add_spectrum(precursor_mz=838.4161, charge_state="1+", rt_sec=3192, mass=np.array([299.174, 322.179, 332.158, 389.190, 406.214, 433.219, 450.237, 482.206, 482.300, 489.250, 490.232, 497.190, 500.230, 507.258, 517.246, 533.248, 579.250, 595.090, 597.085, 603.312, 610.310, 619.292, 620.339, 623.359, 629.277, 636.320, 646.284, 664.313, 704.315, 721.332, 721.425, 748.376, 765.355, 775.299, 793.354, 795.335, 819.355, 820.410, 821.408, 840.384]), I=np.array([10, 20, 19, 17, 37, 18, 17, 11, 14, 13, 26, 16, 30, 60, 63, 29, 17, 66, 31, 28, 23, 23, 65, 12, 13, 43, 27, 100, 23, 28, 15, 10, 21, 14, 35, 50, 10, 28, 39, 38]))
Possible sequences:
  SMIGQFGV 0.99
Modifications: none; Molecular formula: C37H59N9O11S; Precursor mass error: +4.0 ppm; Share of listed intensity explained: 58%; Cleavages seen: 6 of 7; Order not fixed by the main ion series: S1-M2
Peak labels:
m/z 299.174: internal-IGQ
m/z 322.179: y3
m/z 332.158: b3
m/z 389.190: b4
m/z 433.219: y4-NH3
m/z 450.237: y4
m/z 489.250: a5
m/z 490.232: y5-NH3
m/z 500.230: b5-NH3
m/z 507.258: y5
m/z 517.246: b5
m/z 603.312: y6-NH3
m/z 620.339: y6
m/z 636.320: a6
m/z 646.284: b6-H2O
m/z 664.313: b6
m/z 704.315: b7-NH3
m/z 721.332: b7
m/z 820.410: prec-H2O
m/z 821.408: prec-NH3

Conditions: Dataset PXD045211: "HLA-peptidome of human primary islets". The biological source of the sample is Homo sapiens. Protease digestion: not performed. What were the spectra measured on? timsTOF SCP.